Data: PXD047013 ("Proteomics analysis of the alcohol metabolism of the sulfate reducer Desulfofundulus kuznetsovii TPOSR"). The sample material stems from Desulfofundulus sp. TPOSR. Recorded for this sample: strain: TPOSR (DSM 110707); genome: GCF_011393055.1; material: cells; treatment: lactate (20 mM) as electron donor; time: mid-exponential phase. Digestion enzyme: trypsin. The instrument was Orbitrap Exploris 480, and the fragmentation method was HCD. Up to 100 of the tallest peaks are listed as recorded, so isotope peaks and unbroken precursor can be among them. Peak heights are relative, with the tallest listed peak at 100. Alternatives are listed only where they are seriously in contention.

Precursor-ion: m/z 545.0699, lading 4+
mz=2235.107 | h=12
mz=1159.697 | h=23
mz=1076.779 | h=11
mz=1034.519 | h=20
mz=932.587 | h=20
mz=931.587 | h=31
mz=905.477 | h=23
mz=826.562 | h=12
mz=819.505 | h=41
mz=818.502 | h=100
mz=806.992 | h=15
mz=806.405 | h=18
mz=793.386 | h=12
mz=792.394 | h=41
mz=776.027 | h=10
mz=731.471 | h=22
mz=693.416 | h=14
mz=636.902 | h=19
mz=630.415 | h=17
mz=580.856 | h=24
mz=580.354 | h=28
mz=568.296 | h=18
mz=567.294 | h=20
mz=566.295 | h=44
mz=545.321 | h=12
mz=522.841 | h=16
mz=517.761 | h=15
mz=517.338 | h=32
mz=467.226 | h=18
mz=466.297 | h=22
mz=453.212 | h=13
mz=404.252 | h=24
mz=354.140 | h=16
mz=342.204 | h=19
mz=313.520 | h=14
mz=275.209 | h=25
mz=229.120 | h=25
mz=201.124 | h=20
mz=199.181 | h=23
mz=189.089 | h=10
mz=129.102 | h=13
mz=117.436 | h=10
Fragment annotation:
y2 275.209
y3 404.252
y4 517.338
y6 731.471
y7 818.502
y8 931.587
y8(2+) 466.297
y9(2+) 522.841
y10 1159.697
y10(2+) 580.354
y11(2+) 636.902
b4 453.212
b5 566.295
b7 792.394
b8 905.477
y1-H2O 129.102
int ST 189.089
int IS 201.124
int ID 229.120
int IID 342.204
int SEH 354.140
int SEHL 467.226
b5 M+1 567.294
y10(2+) M+1 580.856
y7 M+1 819.505
y8 M+1 932.587
Suggested sequence: VSEHLPEIIDLISTLIEKK
Confidence: 0.99
Runners-up: none
Modifications: none
Elemental formula: C99H169N23O31
Theoretical neutral mass: 2176.2355 Da
Intensity explained: 74%
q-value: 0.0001